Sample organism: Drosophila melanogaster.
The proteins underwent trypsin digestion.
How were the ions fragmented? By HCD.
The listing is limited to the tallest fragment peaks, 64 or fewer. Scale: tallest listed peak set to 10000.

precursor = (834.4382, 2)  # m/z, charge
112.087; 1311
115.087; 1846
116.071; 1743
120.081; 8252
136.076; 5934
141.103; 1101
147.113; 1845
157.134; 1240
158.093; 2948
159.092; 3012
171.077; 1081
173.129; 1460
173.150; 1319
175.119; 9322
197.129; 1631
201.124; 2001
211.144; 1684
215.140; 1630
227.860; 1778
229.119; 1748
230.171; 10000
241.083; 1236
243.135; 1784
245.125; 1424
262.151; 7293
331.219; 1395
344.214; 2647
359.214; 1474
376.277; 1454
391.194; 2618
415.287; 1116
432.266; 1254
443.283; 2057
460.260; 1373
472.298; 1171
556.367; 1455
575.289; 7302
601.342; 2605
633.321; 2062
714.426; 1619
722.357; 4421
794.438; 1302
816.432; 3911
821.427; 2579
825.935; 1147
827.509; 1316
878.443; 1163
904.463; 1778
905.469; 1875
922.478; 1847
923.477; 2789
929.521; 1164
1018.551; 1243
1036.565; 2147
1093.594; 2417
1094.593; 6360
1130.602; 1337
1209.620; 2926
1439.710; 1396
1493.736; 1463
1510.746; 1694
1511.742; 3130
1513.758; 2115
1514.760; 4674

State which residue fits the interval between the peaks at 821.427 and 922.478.
Gap 101.051: threonine (T), residue mass 101.048.

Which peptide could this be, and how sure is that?
* [TMT6plex]-TEDFVTLLEESR - 99%

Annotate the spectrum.
175.119	y1
262.151	y2
391.194	y3
633.321	y5
1093.594	y9
331.219	b1
460.260	b2
575.289	b3
722.357	b4
821.427	b5
922.478	b6
158.093	y1-NH3
245.125	y2-NH3
904.463	b6-H2O
432.266	a2
825.935	prec-NH3++
112.087	Imm-R-NH3
120.081	Imm-F
230.171	whole tag
905.469	b6-H2O isotope

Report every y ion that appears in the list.
y1, y2, y3, y5 and y9.

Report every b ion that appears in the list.
b1, b2, b3, b4, b5 and b6.

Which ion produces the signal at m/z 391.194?
The peak at m/z 391.194 is assigned to y3, which represents the last 3 residues (ESR), charge 1+.

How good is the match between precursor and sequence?
The theoretical m/z is 834.4381, which gives an error of +0.1 ppm.